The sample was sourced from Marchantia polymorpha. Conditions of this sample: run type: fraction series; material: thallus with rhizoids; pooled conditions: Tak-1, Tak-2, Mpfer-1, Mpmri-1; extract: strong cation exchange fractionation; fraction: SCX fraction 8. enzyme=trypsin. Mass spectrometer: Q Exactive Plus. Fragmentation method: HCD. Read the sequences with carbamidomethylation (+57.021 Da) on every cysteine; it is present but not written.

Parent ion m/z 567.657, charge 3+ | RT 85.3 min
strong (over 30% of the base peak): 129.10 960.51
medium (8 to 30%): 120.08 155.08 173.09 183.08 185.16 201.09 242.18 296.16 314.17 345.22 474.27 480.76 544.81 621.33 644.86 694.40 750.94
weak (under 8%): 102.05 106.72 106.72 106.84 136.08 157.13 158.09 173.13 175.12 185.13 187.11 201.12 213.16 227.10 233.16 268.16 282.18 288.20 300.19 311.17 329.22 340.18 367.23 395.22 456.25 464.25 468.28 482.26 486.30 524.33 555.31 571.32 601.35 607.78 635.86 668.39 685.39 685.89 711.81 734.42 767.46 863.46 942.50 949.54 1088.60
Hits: {"EALVSLKPELFEGLR": "firm, 99%"}
Modifications: none
Formula: C78H129N19O23
Calculated monoisotopic mass: 1699.9509 Da
Share of listed intensity explained: 74%
Bond coverage: 13 of 14
Source protein: Uncharacterized protein (AXG93_1550s1140, A0A176WQ12)
Residues: 47-61
Protein's organism: Marchantia polymorpha
Order not shown by the fragments: E1-A2
Labelled peaks: y8 960.51, y11^2 644.86, b2 201.09, y9^2 544.81, a2 173.09, y12^2 694.40, imm F 120.08, y3 345.22, y8^2 480.76, internal-LV-CO 185.16, y5 621.33, b2-H2O 183.08, b3-H2O 296.16, internal-LK 242.18, y4 474.27, y13^2 750.94, b3 314.17, y6 734.42, internal-SL-CO 173.13, y1 175.12, y9 1088.60, internal-LVS-H2O 282.18, a1 102.05, internal-LV 213.16, y7 863.46, internal-LVS 300.19, internal-PE 227.10, internal-VS 187.11, internal-SL 201.12, internal-AL-CO 157.13, internal-SLK 329.22, internal-PEL 340.18, b5-H2O 482.26, y2 288.20, b9-H2O 949.54, y8-H2O 942.50, y10^2 601.35, internal-AL 185.13, y12-H2O^2+i 685.89, y1-NH3 158.09, y4-H2O 456.25, y5^2 311.17, y12-H2O^2 685.39, y11-H2O^2 635.86, internal-LKPE 468.28